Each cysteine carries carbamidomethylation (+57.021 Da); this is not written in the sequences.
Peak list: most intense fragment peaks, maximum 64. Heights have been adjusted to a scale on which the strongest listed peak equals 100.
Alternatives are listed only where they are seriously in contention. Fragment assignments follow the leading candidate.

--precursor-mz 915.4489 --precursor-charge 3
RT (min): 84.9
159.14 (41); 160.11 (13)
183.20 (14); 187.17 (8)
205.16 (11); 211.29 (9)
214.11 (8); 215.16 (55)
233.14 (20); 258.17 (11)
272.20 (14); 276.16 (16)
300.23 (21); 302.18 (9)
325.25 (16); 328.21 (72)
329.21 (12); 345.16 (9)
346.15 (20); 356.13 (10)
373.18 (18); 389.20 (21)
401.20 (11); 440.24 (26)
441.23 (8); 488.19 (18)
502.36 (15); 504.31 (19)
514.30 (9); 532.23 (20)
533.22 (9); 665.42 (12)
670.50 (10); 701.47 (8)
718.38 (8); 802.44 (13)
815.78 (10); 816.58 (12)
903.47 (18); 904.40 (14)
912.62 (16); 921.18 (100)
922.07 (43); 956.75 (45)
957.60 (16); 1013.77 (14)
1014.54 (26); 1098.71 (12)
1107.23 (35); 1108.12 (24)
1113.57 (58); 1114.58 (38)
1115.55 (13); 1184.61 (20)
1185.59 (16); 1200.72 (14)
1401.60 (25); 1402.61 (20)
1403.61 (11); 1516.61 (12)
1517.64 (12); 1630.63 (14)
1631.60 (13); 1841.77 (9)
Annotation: 276.16 (y_2 +EK), 389.20 (y_3 +I), 502.36 (y_4 +I), 665.42 (y_5 +Y), 802.44 (y_6 +H), 903.47 (y_7 +T), 1113.57 (y_9 +PI), 1184.61 (y_10 +A), 1401.60 (y_12 +GC), 701.47 (y_12++), 1516.61 (y_13 +D), 1630.63 (y_14 +N), 815.78 (y_14++), 921.18 (y_16++ +PL), 956.75 (y_17++ +A), 1107.23 (y_19++ +WD), 233.14 (b_2 +MT), 346.15 (b_3 +L), 532.23 (b_4 +W), 718.38 (b_5 +W), 816.58 (b_14++), 1841.77 (b_16 +PI), 328.21 (b_3-H2O), 514.30 (b_4-H2O), 205.16 (a_2), 912.62 (b_16-H2O++ or y_16-NH3++), 159.14 (imm. W), 533.22 (b_4 13C), 1185.59 (y_10 13C), 1402.61 (y_12 13C), 1517.64 (y_13 13C)
Proposed sequence: MTLWWDAPLNDGCAPITHYIIEK
P(correct): 0.99
Mods: only the fixed ones | Chemical formula: C126H186N30O35S2 | Calculated monoisotopic mass: 2743.3138 Da | Precursor error: +4.0 ppm | Matched intensity: 56% | Bond coverage: 17 of 22 | Source protein: Titin (TTN, Q8WZ42) | Residues: 28996-29018 | Taxon: Homo sapiens | Neutral mass: 2743.325 Da | Order taken from the database: M1-T2, P8-L9, G12-C13, P15-I16, E22-K23

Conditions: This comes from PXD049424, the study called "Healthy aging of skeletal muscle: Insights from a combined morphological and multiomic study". The sample derives from Homo sapiens. Sample details: material: skeletal muscle biopsy; clinical group: healthy (no neuromuscular disorder); extract: whole tissue protein lysate, tryptic digest. Digestion: trypsin. Fragmentation: HCD; instrument: Orbitrap Fusion Lumos. The fragment scans are low resolution (about ±0.5 m/z).